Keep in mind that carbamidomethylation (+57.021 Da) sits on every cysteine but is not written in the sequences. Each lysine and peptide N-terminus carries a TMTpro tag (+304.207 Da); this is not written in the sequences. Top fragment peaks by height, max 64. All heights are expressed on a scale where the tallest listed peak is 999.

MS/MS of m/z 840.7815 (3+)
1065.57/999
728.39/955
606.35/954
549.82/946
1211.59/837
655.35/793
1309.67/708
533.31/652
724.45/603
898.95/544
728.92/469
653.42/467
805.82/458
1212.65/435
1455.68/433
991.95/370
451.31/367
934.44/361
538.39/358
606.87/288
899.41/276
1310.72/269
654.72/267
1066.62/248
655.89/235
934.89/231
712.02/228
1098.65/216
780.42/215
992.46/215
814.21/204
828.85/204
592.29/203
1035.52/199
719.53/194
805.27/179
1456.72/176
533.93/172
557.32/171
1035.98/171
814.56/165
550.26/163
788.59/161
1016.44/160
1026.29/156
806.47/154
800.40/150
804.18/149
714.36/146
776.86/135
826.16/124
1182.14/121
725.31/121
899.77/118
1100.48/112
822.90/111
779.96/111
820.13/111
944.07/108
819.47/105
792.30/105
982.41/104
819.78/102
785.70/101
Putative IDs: {"DHPDLTDLPFPMLADSK": 0.99}
PTMs: only the fixed ones | Monoisotopic mass: 2519.3227 Da | Cleavages seen: 10 of 16 | Protein match: Alkyl hydroperoxide reductase C (KY5_5158c, A0A291QF84) | Precursor neutral mass: 2519.323 Da
Annotation:
mz,ion
451.31,y(1)
533.31,y(7)^2
538.39,y(2)
549.82,b(7)^2
557.32,b(2)
606.35,b(8)^2
653.42,y(3)
712.02,y(10)^2
719.53,b(10)-H2O^2
724.45,y(4)
725.31,y(4) iso1
728.39,b(10)^2
776.86,b(11)^2
819.47,y(5)-H2O
820.13,y(12)^2
898.95,b(13)^2
934.44,b(14)^2 or y(14)^2
982.41,y(15)^2
991.95,b(15)^2
1035.52,b(16)^2
1065.57,y(7)
1066.62,y(7) iso1
1098.65,b(7)
1211.59,b(8)
1309.67,y(9)
1310.72,y(9) iso1
1455.68,b(10)
1456.72,b(10) iso1

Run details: Taxon: Streptomyces formicae. Recorded for this sample: material: whole-cell biomass; medium: SFM agar; time: 5 days growth. The proteins underwent trypsin digestion. Which instrument and fragmentation? Orbitrap Eclipse and CID. Expect fragment mass errors of up to 0.5 m/z.